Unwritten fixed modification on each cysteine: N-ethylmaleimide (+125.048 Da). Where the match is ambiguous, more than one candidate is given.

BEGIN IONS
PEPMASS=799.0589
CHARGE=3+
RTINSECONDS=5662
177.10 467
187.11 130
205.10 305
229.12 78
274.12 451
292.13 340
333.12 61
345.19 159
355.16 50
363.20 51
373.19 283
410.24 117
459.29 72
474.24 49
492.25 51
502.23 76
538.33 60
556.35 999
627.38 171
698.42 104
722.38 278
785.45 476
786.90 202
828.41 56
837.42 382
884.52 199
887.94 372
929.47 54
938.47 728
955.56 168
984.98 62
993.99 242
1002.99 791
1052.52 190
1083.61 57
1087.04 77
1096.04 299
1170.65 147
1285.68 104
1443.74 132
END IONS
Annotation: 459.29 y4, 556.35 y5 +P, 627.38 y6 +A, 698.42 y7 +A, 785.45 y8 +S, 884.52 y9 +V, 955.56 y10 +A, 1083.61 y11 +Q, 1170.65 y12 +S, 1285.68 y13 +D, 1443.74 y15 +GT, 722.38 y15²⁺, 786.90 y16²⁺ +E, 837.42 y17²⁺ +T, 887.94 y18²⁺ +T, 938.47 y19²⁺ +T, 1002.99 y20²⁺ +E, 1052.52 y21²⁺ +V, 1096.04 y22²⁺ +S, 205.10 b2 +GF, 292.13 b3 +S, 538.33 y5-H2O, 828.41 y17-H2O²⁺, 929.47 y19-H2O²⁺, 993.99 y20-H2O²⁺, 1087.04 y22-H2O²⁺, 274.12 b3-H2O, 373.19 b4-H2O, 502.23 b5-H2O, 177.10 a2, 187.11 internal-SV, 229.12 internal-VE, 410.24 internal-PPSK
Match: GFSVETTTEGTDSQAVSAAPPSKK
Estimated confidence: 0.99
Lower-ranked matches: n/a
Modifications: none
Theoretical neutral mass: 2394.1551 Da
Cleavages seen: 18 of 23
Precursor neutral mass: 2394.155 Da
Stretches of unproven order: G1-F2, G10-T11, P21-K24

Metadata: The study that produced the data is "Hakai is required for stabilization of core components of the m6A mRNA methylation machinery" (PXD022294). The analysed material came from Drosophila melanogaster. The sample: strain: S2R+; material: cells; genotype: control knockdown (lacZ dsRNA). Proteolysis: trypsin. The mass spectrometer used was Q Exactive Plus, with HCD as the fragmentation method.